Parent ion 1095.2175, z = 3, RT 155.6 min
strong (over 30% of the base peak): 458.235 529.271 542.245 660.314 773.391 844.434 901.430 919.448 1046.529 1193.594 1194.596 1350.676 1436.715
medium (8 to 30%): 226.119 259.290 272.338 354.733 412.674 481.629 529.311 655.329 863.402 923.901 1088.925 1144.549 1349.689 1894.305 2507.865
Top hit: TPDDILTYPQLFAAGMLSGVFTTAIMAPGER, 0.90
Calculated monoisotopic mass: 3282.6305 Da
Explained intensity: 72%
Bonds covered: 13 of 30
Residues the ladder does not order: T1-I5, T7-Y8, P9-Q10, L11-L17, G19-V20, P28-R31
What each peak is:
226.119	internal PQ
458.235	y4+
529.271	y5+
542.245	b5+
655.329	b6+
660.314	y6+
773.391	y7+
844.434	y8+
901.430	b8-H2O+
919.448	b8+
1046.529	y10+
1144.549	b10+
1193.594	y11+
1194.596	y11+ 13C
1349.689	y13+
1436.715	y14+

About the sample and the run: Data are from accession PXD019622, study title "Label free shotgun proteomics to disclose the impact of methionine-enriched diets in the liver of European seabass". The sample material stems from Dicentrarchus labrax. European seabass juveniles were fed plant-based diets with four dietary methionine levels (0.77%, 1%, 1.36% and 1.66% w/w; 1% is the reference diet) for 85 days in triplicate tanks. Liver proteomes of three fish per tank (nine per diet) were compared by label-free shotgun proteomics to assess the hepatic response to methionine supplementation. Sample details: material: liver; time: 85 days of feeding. For digestion, trypsin was used. MS used: Q Exactive.